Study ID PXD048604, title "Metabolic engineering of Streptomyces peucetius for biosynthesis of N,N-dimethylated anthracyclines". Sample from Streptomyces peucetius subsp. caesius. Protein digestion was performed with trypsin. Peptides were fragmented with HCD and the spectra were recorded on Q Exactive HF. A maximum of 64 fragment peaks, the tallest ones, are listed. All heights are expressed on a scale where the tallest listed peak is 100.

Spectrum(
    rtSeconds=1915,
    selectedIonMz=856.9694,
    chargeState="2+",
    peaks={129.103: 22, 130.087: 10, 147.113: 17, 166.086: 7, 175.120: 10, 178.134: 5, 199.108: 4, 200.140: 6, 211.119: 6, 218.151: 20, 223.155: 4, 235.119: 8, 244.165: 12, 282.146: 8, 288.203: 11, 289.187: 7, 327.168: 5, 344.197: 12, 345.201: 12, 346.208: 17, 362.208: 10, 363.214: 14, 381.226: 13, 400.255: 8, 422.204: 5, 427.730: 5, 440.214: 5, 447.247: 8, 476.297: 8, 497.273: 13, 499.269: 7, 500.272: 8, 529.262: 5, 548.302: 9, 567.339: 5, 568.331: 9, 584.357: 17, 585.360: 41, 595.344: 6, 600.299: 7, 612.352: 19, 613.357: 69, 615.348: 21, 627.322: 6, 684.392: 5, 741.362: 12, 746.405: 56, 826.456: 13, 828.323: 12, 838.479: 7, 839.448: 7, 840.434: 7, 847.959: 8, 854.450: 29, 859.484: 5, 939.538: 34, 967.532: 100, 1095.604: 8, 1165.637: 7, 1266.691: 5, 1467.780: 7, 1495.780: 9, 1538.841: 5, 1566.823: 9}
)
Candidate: ARAAAE[Carbamidomethyl]NIIPTTTGAAK 0.35; something else 0.65
Precursor neutral mass: 1711.924 Da
Peaks accounted for:
ion	m/z
y1-H2O	129.10
y1-NH3	130.09
y1	147.11
y2-H2O	200.14
b2-NH3	211.12
y2	218.15
y3	289.19
y4	346.21
b8++	427.73
internal PTTTGA	529.26
y6	548.30
b6	627.32
b7	741.36
y8	746.41
a8	826.46
precursor-H2O++	847.96
b8	854.45
y9	859.48
a9	939.54
b9	967.53
b11	1165.64
b12	1266.69
y15-H2O	1467.78
b15	1495.78
b16	1566.82